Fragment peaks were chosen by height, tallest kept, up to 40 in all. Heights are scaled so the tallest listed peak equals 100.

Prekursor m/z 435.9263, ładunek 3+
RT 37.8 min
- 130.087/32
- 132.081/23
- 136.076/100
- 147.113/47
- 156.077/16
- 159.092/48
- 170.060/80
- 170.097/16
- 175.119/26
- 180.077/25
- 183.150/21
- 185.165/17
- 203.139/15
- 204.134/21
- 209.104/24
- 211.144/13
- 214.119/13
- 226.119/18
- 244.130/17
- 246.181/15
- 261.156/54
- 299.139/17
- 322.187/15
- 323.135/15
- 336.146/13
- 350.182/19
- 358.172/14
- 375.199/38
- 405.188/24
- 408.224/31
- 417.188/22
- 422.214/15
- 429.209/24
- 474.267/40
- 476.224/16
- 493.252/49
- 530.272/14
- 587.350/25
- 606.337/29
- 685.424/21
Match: [Carbamidomethyl]-NLHALILVNNK
Confidence in the match: 0.60
Alternative assignments: NLH[Carbamidomethyl]ALILVNNK (prob. 0.15)
The fragments leave the site open.
Neutral mass: 1304.757 Da
What each peak is (best match): y2 261.156, b4 493.252, y1 147.113, y4 474.267, y3 375.199, y1-NH3 130.087, b5 606.337, y5 587.350, b3-NH3 405.188, y2-NH3 244.130, b4-NH3 476.224, internal LHA 322.187, b3 422.214, y3-NH3 358.172

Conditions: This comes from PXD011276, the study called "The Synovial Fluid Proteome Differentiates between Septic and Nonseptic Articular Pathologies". The biological material was derived from Equus caballus. The sample: material: synovial fluid; health: healthy; collection: post mortem, abattoir; extract: ProteoMiner low-abundance protein enrichment, on-bead tryptic digest. Digested with trypsin. For these measurements the instrument was Q Exactive.